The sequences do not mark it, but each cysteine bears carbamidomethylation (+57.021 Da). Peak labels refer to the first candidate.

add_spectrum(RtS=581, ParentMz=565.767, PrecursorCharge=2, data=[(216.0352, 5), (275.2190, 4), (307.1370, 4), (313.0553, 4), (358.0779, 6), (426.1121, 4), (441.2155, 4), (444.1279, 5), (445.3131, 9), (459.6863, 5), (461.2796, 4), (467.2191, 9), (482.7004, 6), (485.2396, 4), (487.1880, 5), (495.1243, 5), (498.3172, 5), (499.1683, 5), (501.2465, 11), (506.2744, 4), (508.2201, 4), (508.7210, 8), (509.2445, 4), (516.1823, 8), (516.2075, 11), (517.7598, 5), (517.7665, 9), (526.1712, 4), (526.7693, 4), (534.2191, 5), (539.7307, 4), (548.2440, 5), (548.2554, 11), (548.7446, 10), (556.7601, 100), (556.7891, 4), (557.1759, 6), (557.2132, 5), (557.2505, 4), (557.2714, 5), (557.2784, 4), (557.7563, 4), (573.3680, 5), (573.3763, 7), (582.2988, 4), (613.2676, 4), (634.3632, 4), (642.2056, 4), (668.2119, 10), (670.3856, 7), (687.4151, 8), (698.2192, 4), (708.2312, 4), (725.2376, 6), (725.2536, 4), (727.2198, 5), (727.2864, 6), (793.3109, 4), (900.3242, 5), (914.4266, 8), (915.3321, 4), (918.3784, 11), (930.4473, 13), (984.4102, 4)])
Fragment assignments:
- y4, 445.3131
- y5 +Q, 573.3680
- y6 +N, 687.4151
- y7 +Y[+79.9663], 930.4473
- y8++ +A, 501.2465
- b8, 984.4102
- y6-NH3, 670.3856
- b3-H2O, 426.1121
- b5-H2O, 668.2119
- b6-H2O, 725.2376
- precursor-H2O++, 556.7601
- precursor-NH3++, 557.2505
- int. AY[+79.9663]NQ, 557.1759
- precursor-NH3++ M+1, 557.7563
Peptide call: EAY[+79.9663]NQGLKK
Estimated probability: 99%
Calculated monoisotopic mass: 1129.5169 Da
Matched intensity: 42%
Bond coverage: 6 of 8
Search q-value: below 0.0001
From protein: Pre-mRNA-processing factor 6 (PRPF6, O94906)
Residues: 730-738
Protein's organism: Homo sapiens
Measured neutral mass: 1129.519 Da
Stretches of unproven order: G6-K8

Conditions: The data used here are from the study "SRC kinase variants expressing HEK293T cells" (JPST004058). Sample species: Homo sapiens. Sample conditions: strain: HEK293T; material: cell lysate; extract: TiO2 phosphopeptide enrichment. Digestion of the proteins employed trypsin.